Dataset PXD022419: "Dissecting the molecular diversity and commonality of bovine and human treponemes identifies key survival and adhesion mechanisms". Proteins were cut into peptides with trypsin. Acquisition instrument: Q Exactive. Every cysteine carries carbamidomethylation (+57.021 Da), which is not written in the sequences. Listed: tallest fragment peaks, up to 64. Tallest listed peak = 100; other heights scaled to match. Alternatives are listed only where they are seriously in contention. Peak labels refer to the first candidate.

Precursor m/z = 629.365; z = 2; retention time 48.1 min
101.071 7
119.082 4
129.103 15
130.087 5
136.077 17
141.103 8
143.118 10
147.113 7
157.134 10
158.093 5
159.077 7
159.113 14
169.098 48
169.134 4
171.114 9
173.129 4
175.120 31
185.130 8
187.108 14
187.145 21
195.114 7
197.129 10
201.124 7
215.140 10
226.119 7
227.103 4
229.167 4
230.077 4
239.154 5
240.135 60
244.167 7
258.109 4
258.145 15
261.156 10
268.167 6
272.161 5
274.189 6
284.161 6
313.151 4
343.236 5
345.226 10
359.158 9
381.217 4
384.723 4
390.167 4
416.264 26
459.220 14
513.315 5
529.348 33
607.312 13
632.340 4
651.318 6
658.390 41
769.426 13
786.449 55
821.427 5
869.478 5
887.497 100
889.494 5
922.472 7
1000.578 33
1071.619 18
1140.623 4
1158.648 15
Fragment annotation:
887.497: y8+
240.135: b3-H2O+
786.449: y7+
169.098: b2-H2O+
658.390: y6+
529.348: y5+
1000.578: y9+
175.120: y1+
416.264: y4+
187.145: internal-LT-CO
1071.619: y10+
258.145: b3+
1158.648: y11+
159.113: a2+
187.108: b2+
769.426: y7-NH3+
143.118: internal-AV-CO
157.134: internal-AL-CO
215.140: internal-LT
345.226: y3+
197.129: internal-LT-H2O
171.114: internal-AV
359.158: internal-TQE
185.130: internal-AL
159.077: internal-SA
101.071: Q immonium
274.189: y2+
869.478: y8-H2O+
272.161: internal-SAL
158.093: y1-NH3+
258.109: internal-QE
384.723: y7-H2O++
Peptide matches: {"VSALTQEIAAVR": "99%"}
Molecular formula: C54H96N16O18 | Explained intensity: 76% | Bond coverage: 11 of 11 | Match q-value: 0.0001 | Protein: Methyl-galactoside transport system permease (HMPREF9195_01201, A0AA87NM37) | Protein positions: 51-62